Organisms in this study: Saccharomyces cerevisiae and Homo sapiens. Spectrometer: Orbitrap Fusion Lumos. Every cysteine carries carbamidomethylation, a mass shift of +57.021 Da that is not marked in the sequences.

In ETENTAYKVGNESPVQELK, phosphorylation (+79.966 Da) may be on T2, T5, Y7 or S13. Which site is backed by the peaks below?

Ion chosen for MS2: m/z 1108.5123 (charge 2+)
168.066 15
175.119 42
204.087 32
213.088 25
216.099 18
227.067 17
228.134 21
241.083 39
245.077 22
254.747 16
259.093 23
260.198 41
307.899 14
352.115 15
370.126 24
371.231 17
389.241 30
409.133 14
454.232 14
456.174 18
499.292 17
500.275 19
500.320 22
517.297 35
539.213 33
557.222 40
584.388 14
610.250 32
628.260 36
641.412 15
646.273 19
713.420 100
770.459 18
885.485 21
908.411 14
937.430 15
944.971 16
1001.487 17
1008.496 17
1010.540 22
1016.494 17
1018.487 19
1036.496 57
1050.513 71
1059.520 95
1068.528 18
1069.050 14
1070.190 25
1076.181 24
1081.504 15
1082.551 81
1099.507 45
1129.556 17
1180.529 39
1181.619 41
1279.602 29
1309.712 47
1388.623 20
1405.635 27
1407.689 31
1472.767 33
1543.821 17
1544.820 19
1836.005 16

The modification resides on S13; written in full, ETENTAYKVGNES[Phospho]PVQELK. Checked against b9 at 1036.496, y10 at 1180.529 and y12 at 1407.689: S13 fits, no fit for Y7. Fits S13, not T5: b9 at 1036.496, y10 at 1180.529 and y12 at 1407.689. It is S13, and not T2, that fits b9 at 1036.496, y10 at 1180.529 and y12 at 1407.689.

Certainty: secure
Marked peaks:
260.20: y2
389.24: y3
517.30: y4
713.42: y6
1180.53: y10
1279.60: y11
1407.69: y12
646.27: b6
937.43: b8
1036.50: b9
371.23: y3-H2O
499.29: y4-H2O
500.28: y4-NH3
1082.55: y10-H3PO4
1181.62: y11-H3PO4
1309.71: y12-H3PO4
1472.77: y13-H3PO4
1543.82: y14-H3PO4
213.09: b2-H2O
456.17: b4-H2O
557.22: b5-H2O
628.26: b6-H2O
1018.49: b9-H2O
1405.64: b13-H3PO4
1008.50: a9
1059.52: p-H3PO4++
1099.51: p-H2O++
216.10: internal NT
228.13: internal VQ
454.23: internal PVQE
1544.82: y14-H3PO4 isotope